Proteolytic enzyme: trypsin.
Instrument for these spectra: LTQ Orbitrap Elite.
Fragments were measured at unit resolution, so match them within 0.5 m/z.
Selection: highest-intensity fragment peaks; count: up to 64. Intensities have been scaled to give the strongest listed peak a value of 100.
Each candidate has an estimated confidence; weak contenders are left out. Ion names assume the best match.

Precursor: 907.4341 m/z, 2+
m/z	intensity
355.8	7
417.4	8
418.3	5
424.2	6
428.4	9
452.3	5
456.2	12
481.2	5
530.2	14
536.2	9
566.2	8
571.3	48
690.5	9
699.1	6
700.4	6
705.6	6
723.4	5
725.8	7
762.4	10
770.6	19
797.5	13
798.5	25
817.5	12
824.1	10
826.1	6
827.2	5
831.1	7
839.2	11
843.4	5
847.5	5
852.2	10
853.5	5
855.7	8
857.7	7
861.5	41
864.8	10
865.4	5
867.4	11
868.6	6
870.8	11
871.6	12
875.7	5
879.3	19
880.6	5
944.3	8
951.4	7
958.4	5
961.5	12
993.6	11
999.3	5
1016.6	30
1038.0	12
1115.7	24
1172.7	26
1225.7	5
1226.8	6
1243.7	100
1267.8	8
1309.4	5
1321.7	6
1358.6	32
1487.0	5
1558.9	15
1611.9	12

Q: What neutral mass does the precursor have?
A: 1812.854 Da = 2 × (m/z − 1.00728).

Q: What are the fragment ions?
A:
530.2	y4
690.5	y5
853.5	y6
1016.6	y7
1115.7	y8
1172.7	y9
1243.7	y10
1358.6	y11
1558.9	y13
456.2	b4
571.3	b5
798.5	b8
961.5	b9
1225.7	y10-H2O
1226.8	y10-NH3
428.4	a4

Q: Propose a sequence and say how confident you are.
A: VRAEDAGVYYC[Carbamidomethyl]QQVR (very high)